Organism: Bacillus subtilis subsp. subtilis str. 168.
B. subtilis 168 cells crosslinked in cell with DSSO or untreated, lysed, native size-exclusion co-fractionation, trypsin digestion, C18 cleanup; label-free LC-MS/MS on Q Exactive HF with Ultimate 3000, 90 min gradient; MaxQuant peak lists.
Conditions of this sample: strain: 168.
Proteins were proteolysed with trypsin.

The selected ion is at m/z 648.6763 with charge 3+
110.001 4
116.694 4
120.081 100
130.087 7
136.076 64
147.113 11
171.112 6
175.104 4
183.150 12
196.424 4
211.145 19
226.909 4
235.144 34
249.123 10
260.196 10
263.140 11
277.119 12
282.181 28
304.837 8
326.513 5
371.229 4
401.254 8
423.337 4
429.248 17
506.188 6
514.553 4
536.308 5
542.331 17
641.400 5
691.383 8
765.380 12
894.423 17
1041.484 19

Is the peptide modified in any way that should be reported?
No modification to report.

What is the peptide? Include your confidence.
#1 VYPLAFLVFENDFELK [0.99]

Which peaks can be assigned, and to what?
y1 147.113, y2 260.196, y4 536.308, y6 765.380, y7 894.423, y8 1041.484, b2 263.140, b6 691.383, y1-NH3 130.087, y3-H2O 371.229, a2 235.144, int. PL-CO 183.150, int. PL 211.145, int. FE-CO 249.123, int. FE 277.119, int. PLA 282.181, int. PLAF 429.248, int. FEND 506.188, int. PLAFL 542.331, int. PLAFLV 641.400, imm F 120.081, imm Y 136.076

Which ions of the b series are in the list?
b2 and b6.